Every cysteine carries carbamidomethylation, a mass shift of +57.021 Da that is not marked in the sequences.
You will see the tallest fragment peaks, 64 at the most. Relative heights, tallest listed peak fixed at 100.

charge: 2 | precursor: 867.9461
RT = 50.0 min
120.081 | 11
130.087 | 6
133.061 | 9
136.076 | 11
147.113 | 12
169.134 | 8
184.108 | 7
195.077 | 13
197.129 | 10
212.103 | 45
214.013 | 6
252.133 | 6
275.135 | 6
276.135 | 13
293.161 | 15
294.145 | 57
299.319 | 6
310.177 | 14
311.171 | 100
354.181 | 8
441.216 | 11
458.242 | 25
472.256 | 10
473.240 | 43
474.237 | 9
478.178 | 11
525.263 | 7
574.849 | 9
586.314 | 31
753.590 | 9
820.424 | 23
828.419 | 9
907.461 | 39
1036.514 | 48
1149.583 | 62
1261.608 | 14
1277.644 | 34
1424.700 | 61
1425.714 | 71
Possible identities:
#1 NPVFQLESSFIYYK (probable)
Modifications: none
Chemical formula: C84H119N17O23
Theoretical neutral mass: 1733.8665 Da
Precursor error: +6.4 ppm
Intensity explained: 80%
Bond coverage: 9 of 13
From protein: Galactose-3-O-sulfotransferase 2 (GAL3ST2, Q9H3Q3)
Protein's organism: Homo sapiens
Precursor neutral mass: 1733.878 Da
Assignments:
- imm F, 120.081
- y1-17, 130.087
- imm Y, 136.076
- y1, 147.113
- internal PV-28, 169.134
- a2, 184.108
- b2-17, 195.077
- internal PV, 197.129
- b2, 212.103
- internal FQ, 276.135
- b3-18, 293.161
- b3-17, 294.145
- y2, 310.177
- b3, 311.171
- b4-17, 441.216
- b4, 458.242
- internal PVFQ, 472.256
- y3, 473.240
- y6, 820.424
- b7, 828.419
- y7, 907.461
- y9, 1149.583
- y10, 1277.644
- y11, 1424.700
- b12, 1425.714

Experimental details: Sample species: Homo sapiens. Digest: trypsin. Fragmentation by HCD.